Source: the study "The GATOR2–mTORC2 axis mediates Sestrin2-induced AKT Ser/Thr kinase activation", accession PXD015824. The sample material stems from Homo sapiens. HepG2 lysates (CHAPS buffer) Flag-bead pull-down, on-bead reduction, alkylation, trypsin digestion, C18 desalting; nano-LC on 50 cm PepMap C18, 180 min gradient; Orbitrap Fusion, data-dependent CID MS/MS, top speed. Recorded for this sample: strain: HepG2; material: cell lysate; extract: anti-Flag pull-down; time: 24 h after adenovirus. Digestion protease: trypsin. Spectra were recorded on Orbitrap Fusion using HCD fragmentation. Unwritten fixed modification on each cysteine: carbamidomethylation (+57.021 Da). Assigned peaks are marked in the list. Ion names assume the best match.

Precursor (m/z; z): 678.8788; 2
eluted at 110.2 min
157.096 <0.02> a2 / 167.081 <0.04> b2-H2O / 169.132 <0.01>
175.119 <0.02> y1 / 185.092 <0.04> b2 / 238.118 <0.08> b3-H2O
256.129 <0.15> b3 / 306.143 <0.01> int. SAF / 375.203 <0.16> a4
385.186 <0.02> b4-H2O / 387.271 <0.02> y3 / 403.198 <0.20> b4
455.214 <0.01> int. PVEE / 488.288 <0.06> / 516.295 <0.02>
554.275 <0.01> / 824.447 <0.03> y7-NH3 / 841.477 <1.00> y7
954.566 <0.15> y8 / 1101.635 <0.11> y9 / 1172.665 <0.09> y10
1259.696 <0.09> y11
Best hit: PSAFIPVEEVLR (high, 99%)
Mods: none
Molecular formula: C63H101N15O18
Monoisotopic mass: 1355.7449 Da
Precursor mass error: -1.4 ppm
Intensity explained: 96%
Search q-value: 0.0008
Precursor neutral mass: 1355.743 Da